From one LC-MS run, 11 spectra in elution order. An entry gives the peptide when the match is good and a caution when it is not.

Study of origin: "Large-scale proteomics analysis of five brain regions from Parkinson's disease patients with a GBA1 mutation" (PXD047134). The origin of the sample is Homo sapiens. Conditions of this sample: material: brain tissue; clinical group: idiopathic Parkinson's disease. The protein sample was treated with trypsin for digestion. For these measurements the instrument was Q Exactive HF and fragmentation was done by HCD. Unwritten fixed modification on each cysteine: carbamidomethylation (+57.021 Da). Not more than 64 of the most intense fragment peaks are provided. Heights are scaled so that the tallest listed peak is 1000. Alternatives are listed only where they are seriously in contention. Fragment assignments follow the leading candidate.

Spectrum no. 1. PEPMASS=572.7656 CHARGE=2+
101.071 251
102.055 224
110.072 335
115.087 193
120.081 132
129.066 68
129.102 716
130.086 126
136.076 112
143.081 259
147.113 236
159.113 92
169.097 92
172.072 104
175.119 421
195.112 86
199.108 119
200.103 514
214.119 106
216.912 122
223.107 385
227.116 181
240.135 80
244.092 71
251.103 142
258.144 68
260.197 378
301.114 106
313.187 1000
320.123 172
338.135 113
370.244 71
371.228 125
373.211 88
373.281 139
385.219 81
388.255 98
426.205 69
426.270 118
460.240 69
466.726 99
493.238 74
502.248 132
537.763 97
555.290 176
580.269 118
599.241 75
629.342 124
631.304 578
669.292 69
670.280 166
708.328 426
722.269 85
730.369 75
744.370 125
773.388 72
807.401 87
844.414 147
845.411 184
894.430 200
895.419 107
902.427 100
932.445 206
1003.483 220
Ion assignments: 102.055 immonium E, 172.072 b2+, 175.119 y1+, 301.114 b3+, 631.304 y5+, 730.369 y6+, 844.414 y7+
Assignment: NGENVPETER
Assignment confidence: fairly high
Error: +0.9 ppm
Protein match: Kinesin heavy chain isoform 5A (KIF5A, Q12840)
Neutral mass: 1143.517 Da
Apparently also in the isolation window: SYSVGASGSSSR, 2+, precursor 572.77. Ions: 251.103 b2+, 338.135 b3+, 493.238 y5+, 580.269 y6+, 708.328 y8+, 894.430 y10+

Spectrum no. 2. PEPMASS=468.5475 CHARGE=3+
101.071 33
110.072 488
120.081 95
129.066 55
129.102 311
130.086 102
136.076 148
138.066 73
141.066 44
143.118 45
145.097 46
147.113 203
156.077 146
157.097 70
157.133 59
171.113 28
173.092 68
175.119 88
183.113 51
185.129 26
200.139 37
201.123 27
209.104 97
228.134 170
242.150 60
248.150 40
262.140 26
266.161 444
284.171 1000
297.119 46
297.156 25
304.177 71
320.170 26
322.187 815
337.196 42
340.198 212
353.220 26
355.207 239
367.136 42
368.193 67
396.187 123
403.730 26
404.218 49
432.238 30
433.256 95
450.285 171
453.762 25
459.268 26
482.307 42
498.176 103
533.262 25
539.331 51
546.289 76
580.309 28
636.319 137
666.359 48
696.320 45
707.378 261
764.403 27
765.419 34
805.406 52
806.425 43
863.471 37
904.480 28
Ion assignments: 110.072 immonium H, 129.102 y1-H2O+, 130.086 y1-NH3+, 136.076 immonium Y, 147.113 y1+, 262.140 y2+, 367.136 b3+, 404.218 y4+, 498.176 b4+, 533.262 y5+, 696.320 y6+
Assignment: HNDMPIYEAADK
Assignment confidence: high
Error: +1.4 ppm
Protein match: E3 ubiquitin-protein ligase UBR4 (UBR4, Q5T4S7)
Neutral mass: 1402.621 Da

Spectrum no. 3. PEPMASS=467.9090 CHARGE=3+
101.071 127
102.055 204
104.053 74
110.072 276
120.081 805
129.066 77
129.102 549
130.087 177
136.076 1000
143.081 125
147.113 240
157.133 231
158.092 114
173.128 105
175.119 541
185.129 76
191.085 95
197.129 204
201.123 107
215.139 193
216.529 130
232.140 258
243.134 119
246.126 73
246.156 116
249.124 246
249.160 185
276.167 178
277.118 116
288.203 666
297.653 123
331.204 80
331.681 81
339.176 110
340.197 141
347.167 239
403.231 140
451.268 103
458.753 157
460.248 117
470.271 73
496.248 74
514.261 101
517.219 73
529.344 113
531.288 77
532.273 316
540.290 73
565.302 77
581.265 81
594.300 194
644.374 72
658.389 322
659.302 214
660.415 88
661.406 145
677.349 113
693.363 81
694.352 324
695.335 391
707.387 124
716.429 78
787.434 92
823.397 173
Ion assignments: 102.055 immonium E, 110.072 immonium H, 136.076 immonium Y, 158.092 y1-NH3+, 175.119 y1+, 288.203 y2+, 297.653 b5++, 403.231 y3+, 514.261 y4-H2O+, 532.273 y4+, 594.300 b5+, 695.335 y5+, 707.387 b6+
Assignment: KHVNDLYEDLR
Assignment confidence: high
Error: +0.2 ppm
Protein match: Dystonin (DST, Q03001)
Neutral mass: 1400.705 Da

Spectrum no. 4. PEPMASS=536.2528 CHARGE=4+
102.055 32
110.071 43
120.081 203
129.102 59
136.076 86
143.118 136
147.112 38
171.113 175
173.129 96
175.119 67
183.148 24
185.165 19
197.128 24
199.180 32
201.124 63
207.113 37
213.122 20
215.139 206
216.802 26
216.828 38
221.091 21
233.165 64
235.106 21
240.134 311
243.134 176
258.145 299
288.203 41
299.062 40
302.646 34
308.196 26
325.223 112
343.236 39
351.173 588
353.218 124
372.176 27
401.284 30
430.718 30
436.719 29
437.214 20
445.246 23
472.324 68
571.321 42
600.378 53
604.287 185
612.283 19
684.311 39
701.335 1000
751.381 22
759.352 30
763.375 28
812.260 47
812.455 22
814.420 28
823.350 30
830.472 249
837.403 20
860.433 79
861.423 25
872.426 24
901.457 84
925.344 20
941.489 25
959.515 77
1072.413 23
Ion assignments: 102.055 immonium E, 110.071 immonium H, 120.081 immonium F, 129.102 y1-H2O+, 147.112 y1+, 233.165 a2+, 258.145 y4-H2O++, 430.718 y7++, 763.375 y6+, 860.433 y7+, 1072.413 b9+
Assignment: FLDDEHEDAPLPTEEEKK
Assignment confidence: low
Neutral mass: 2140.982 Da
Apparently also in the isolation window: LEETQALLR, 2+, precursor 536.80. Ions: 175.119 y1+, 243.134 b2+, 288.203 y2+, 372.176 b3+, 401.284 y3+, 472.324 y4+, 600.378 y5+, 830.472 y7+

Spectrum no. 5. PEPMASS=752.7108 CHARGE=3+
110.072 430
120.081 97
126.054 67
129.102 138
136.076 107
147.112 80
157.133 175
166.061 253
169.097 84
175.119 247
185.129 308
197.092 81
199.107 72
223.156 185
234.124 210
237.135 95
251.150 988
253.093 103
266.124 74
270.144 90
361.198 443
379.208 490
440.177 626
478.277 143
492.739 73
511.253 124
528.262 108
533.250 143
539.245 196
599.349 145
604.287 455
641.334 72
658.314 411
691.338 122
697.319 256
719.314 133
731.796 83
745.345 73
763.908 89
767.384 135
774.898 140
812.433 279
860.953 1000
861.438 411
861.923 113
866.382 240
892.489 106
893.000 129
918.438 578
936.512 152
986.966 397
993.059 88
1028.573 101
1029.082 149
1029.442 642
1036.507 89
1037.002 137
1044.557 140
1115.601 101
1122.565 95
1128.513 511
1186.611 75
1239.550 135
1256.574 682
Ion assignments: 110.072 immonium H, 120.081 immonium F, 136.076 immonium Y, 157.133 a2+, 175.119 y1+, 185.129 b2+, 658.314 y17+++, 691.338 y18+++, 774.898 y13++, 918.438 y16++, 986.966 y17++, 1036.507 y18++, 1037.002 y18++ isotope
Assignment: ALVHDGDTVSVHRPSFYAER
Assignment confidence: fairly high
Error: +1.0 ppm
Protein match: Phosphatidylinositol 4-phosphate 5-kinase type-1 gamma (PIP5K1C, O60331)
Neutral mass: 2255.111 Da

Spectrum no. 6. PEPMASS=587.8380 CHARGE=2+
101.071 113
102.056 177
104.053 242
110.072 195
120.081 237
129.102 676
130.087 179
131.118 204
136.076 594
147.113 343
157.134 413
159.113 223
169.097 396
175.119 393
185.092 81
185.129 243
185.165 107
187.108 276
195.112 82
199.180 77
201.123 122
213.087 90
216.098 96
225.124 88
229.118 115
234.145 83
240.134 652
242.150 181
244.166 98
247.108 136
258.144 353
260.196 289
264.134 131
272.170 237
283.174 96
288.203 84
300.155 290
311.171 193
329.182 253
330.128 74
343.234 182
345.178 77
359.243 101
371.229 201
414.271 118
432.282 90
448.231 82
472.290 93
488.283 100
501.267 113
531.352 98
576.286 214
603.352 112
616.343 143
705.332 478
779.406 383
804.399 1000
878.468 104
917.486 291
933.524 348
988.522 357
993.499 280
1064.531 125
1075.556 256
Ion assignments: 101.071 immonium Q, 129.102 y1-H2O+, 130.087 y1-NH3+, 147.113 y1+, 225.124 b2-NH3+, 242.150 b2+, 260.196 y2+, 343.234 y3-H2O+, 414.271 y4-H2O+, 432.282 y4+, 531.352 y5+, 933.524 y9+
Assignment: IQTDSVVATLK
Assignment confidence: fairly high
Error: +0.8 ppm
Protein match: Porphobilinogen deaminase (HMBS, P08397)
Neutral mass: 1173.661 Da
Apparently also in the isolation window: VSAIVEQSWR, 2+, precursor 587.81. Ions: 175.119 y1+, 187.108 b2+, 258.144 b3+, 371.229 b4+, 448.231 y3+, 576.286 y4+, 705.332 y5+, 804.399 y6+, 917.486 y7+, 988.522 y8+, 1075.556 y9+

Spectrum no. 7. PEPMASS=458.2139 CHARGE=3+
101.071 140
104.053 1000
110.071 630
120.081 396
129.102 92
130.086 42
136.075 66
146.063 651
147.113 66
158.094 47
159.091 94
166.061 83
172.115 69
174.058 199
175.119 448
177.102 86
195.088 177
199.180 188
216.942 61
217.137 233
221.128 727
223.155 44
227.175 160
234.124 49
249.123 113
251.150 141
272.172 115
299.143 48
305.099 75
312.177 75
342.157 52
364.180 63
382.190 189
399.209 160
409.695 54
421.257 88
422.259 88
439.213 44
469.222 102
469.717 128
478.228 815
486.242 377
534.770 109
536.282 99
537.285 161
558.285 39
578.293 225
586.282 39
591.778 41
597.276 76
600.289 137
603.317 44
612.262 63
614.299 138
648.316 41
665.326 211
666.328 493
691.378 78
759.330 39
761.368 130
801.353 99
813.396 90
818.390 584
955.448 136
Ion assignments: 101.071 immonium Q, 104.053 immonium M, 110.071 immonium H, 120.081 immonium F, 146.063 a1+, 158.094 y1-NH3+, 174.058 b1+, 175.119 y1+, 195.088 internal HG, 223.155 internal IH-CO, 251.150 internal IH, 299.143 y5-NH3++, 305.099 b2+, 312.177 y2+, 342.157 internal HGF, 382.190 internal MIH, 399.209 y3+, 409.695 y7++, 439.213 internal MIHG, 469.717 y8-NH3++, 478.228 y8++, 486.242 y4+, 534.770 y9++, 591.778 y10-NH3++, 597.276 y5-NH3+, 600.289 y10++, 612.262 b5+, 614.299 y5+, 759.330 b6+, 761.368 y6+, 818.390 y7+, 955.448 y8+
Assignment: (ac)-MMIHGFQSSHR
Assignment confidence: high
Error: +1.6 ppm
Protein match: TIP41-like protein (TIPRL, O75663)
Neutral mass: 1371.620 Da

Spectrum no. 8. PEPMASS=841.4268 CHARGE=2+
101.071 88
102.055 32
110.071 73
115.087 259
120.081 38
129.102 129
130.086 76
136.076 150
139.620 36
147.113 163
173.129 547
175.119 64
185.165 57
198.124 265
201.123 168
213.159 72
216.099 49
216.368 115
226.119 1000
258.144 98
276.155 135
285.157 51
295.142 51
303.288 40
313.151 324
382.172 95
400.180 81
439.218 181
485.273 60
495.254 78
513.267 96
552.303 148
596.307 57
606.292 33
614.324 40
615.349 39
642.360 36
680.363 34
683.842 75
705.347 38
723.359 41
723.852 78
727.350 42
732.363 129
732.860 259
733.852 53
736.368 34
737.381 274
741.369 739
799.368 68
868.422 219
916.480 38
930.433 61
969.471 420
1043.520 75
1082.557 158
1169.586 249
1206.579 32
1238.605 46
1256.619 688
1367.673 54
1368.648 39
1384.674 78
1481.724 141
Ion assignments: 101.071 immonium Q, 102.055 immonium E, 129.102 y1-H2O+, 130.086 y1-NH3+, 136.076 immonium Y, 147.113 y1+, 173.129 a2+, 198.124 internal PQ-CO, 201.123 b2+, 216.099 internal QS, 226.119 internal PQ, 258.144 y2-H2O+, 276.155 y2+, 295.142 internal PQS-H2O, 313.151 internal PQS, 400.180 internal PQSS, 439.218 y3+, 485.273 a5+, 495.254 b5-H2O+, 513.267 b5+, 552.303 y4+, 680.363 y5+, 683.842 y12-H2O++, 732.363 y13-H2O++, 732.860 y13-NH3++, 737.381 y6+, 741.369 y13++, 868.422 y7+, 969.471 y8+, 1082.557 y9+, 1169.586 y10+, 1238.605 y11-H2O+, 1256.619 y11+, 1384.674 y12+, 1481.724 y13+
Assignment: TVPQSSLTMGQLYEK
Assignment confidence: high
Error: -0.1 ppm
Protein match: Gamma-aminobutyric acid receptor-associated protein-like 2 (GABARAPL2, P60520)
Neutral mass: 1680.839 Da

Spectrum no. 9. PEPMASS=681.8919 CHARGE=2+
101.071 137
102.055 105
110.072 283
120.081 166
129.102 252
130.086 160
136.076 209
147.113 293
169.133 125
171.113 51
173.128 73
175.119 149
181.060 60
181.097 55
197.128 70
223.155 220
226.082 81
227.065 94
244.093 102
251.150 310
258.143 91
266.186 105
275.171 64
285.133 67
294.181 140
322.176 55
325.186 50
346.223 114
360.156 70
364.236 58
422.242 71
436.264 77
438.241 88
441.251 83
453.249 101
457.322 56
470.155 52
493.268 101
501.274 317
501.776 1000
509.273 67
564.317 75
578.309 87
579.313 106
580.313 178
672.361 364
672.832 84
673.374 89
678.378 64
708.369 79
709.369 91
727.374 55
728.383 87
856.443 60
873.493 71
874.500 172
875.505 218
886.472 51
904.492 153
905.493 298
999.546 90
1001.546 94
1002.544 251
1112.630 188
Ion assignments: 102.055 immonium E, 110.072 immonium H, 175.119 y1+, 223.155 a2+, 251.150 b2+, 346.223 b3-H2O+, 364.236 b3+, 672.361 y6+, 673.374 precursor-NH3++, 999.546 y9+, 1112.630 y10+
Assignment: HLLLVDPEGTIR
Assignment confidence: fairly high
Error: +1.9 ppm
Protein match: SHC-transforming protein 3 (SHC3, Q92529)
Neutral mass: 1361.769 Da

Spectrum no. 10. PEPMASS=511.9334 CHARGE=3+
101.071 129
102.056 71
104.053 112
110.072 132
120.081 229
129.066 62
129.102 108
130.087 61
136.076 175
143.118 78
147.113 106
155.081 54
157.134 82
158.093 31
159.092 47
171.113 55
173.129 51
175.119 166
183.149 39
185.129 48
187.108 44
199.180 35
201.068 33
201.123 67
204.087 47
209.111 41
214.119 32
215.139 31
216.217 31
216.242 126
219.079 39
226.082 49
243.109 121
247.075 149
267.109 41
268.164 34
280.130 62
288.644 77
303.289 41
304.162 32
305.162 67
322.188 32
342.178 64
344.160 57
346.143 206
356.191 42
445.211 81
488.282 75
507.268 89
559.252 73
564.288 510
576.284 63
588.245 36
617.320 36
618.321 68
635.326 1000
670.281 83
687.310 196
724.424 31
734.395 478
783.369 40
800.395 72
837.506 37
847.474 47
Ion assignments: 101.071 immonium Q, 104.053 immonium M, 129.102 y1-H2O+, 130.087 y1-NH3+, 136.076 immonium Y, 147.113 y1+, 171.113 a2+, 344.160 y5++, 588.245 y4+, 670.281 y5-NH3+, 687.310 y5+, 734.395 b7+, 783.369 y6-NH3+, 800.395 y6+, 847.474 b8+
Assignment: TPVQPNPIVYM(ox)MK
Assignment confidence: low
Alternative assignments: TPVQPNPIVYMM(ox)K (very low)
The site of the modification is ambiguous.
Neutral mass: 1532.778 Da

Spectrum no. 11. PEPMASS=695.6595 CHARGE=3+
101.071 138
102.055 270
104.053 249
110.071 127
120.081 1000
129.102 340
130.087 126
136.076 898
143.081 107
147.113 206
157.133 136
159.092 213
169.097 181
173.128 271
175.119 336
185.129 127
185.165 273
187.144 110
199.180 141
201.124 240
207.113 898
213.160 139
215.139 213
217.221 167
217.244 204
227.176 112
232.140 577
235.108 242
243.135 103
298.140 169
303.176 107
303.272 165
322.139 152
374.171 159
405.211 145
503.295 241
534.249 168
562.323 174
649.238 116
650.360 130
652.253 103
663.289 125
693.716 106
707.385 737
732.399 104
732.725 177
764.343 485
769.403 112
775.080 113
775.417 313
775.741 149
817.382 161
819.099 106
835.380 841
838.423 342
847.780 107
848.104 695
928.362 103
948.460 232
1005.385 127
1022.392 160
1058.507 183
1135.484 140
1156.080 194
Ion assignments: 102.055 a1+, 104.053 immonium M, 120.081 immonium F, 136.076 immonium Y, 175.119 y1+, 215.139 a2+, 243.135 b2+, 298.140 internal PAE, 303.176 y3+, 405.211 internal GFSL, 503.295 y5+, 650.360 y6+, 707.385 y7+, 838.423 y8+, 1058.507 y10+
Assignment: ELGDDSLPAEGYMGFSLGAR
Assignment confidence: fairly high
Error: +2.2 ppm
Protein match: Ankyrin-3 (ANK3, Q12955)
Neutral mass: 2083.957 Da